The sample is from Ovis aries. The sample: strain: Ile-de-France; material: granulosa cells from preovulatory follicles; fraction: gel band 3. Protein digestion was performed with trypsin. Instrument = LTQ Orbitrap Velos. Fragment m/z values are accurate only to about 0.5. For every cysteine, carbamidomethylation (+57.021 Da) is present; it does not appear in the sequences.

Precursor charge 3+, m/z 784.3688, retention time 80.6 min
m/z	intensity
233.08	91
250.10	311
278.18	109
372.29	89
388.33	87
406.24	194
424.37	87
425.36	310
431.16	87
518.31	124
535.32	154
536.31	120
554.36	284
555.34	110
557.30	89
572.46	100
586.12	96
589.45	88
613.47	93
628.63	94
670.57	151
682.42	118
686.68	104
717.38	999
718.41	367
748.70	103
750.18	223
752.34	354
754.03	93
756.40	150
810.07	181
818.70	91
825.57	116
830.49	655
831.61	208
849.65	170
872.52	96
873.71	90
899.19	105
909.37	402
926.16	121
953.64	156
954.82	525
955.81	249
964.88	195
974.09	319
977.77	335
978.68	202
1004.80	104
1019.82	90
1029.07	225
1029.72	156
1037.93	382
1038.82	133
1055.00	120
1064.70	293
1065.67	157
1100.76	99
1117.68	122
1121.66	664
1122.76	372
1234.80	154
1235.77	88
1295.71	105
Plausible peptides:
* NYQEAKDVFLGSFLYEYSR, carrying a sodium ion in place of a proton (+21.982 Da) at an undetermined site	0.90
Neutral mass: 2350.085 Da
Assigned peaks:
ion	m/z
a2	250.10
b2	278.18
b3-H2O	388.33
b3	406.24
y3	425.36
y4	554.36
y4 isotope	555.34
b4	557.30
y5	717.38
y5 isotope	718.41
b6	756.40
y6	830.49
y6 isotope	831.61
y7	977.77
y7 isotope	978.68
y17++	1037.93
y8	1064.70
y8 isotope	1065.67
b9	1117.68
y9	1121.66
y9 isotope	1122.76
y10	1234.80
y10 isotope	1235.77